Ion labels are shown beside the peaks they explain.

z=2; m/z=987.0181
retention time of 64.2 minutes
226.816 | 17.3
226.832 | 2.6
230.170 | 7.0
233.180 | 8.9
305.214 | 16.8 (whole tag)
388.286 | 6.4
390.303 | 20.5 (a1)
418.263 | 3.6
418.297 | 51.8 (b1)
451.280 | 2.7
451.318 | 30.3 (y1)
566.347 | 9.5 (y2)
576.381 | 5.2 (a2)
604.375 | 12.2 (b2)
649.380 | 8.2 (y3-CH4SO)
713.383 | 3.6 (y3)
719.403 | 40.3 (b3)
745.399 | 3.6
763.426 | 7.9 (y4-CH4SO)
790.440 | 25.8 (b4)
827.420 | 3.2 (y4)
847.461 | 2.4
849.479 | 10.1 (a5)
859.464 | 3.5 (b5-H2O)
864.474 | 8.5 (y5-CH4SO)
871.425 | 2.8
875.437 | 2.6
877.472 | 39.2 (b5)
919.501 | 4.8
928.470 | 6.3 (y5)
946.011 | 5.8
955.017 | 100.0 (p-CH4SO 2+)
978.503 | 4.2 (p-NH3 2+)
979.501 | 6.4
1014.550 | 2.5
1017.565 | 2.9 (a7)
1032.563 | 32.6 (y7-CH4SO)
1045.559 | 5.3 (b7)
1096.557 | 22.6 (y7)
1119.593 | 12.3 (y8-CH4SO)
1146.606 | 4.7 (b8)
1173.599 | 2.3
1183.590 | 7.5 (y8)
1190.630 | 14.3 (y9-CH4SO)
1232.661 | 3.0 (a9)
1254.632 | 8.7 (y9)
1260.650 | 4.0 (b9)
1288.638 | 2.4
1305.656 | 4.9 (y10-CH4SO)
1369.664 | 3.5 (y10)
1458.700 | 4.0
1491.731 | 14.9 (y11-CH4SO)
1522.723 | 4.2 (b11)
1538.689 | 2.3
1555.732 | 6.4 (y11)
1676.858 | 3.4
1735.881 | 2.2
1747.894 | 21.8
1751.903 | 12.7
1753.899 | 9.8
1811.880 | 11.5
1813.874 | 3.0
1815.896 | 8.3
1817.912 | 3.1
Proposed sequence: (+304.21)-IWDASPATNM(+15.99)DK(+304.21)
Chance of being right: 99%
Elemental formula: C74[13C]14H139N17[15N]4O27S | Intensity explained: 77% | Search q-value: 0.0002 | Source protein: Citrate synthase (cit, Q6MK98) | Organism: Bdellovibrio bacteriovorus

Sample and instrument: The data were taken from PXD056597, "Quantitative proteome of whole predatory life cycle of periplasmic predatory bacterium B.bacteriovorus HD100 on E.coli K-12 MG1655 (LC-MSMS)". Sampled organism(s): Bdellovibrio bacteriovorus HD100. The sample: strain: HD100 and K-12 MG1655; material: cell pellet; genotype: wild type; medium: Ca/HEPES buffer. Peptides were generated by digestion with trypsin. Instrument of acquisition: Orbitrap Fusion Lumos.